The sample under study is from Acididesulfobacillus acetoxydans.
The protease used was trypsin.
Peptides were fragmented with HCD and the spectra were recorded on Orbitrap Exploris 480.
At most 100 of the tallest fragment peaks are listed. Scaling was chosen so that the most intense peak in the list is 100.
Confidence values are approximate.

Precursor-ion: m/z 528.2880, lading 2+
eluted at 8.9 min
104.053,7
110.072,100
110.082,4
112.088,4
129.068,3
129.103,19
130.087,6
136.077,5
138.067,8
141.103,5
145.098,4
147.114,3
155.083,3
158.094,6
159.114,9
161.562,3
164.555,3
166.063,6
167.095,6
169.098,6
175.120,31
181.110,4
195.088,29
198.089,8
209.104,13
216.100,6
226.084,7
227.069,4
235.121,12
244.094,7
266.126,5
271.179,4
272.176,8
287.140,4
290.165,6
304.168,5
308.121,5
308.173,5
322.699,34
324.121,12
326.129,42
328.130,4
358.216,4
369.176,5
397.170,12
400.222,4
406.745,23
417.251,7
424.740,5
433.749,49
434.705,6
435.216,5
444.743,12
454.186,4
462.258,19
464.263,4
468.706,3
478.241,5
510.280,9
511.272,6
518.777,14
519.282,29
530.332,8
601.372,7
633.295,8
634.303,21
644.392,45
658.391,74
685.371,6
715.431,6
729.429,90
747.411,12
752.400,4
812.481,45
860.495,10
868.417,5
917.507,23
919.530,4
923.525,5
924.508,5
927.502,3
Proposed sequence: QDPAPFKPR
Posterior probability: 0.99
Theoretical neutral mass: 1054.5560 Da
Intensity explained: 26%
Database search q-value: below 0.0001
Protein match: histidine kinase (DEACI_0612, A0A8S0Y2F1)
Position in protein: 157-165
Taxon: Acididesulfobacillus acetoxydans
Precursor neutral mass: 1054.561 Da
Order taken from the database: P5-K7
Fragment assignments: 112.088 is imm. R-NH3; 158.094 is y1-NH3; 175.120 is y1; 216.100 is a2; 226.084 is b2-H2O; 227.069 is b2-NH3; 244.094 is b2; 272.176 is y2; 322.699 is y5²⁺; 324.121 is b3-NH3; 358.216 is y6²⁺; 406.745 is y7²⁺; 464.263 is y8²⁺; 519.282 is p-H2O²⁺; 644.392 is y5; 715.431 is y6; 812.481 is y7; 927.502 is y8
Looks chimeric with: MGHAGAIIER [z=2] - 326.129 is b3; 397.170 is b4; 417.251 is y3; 454.186 is b5; 530.332 is y4; 601.372 is y5; 658.391 is y6; 729.429 is y7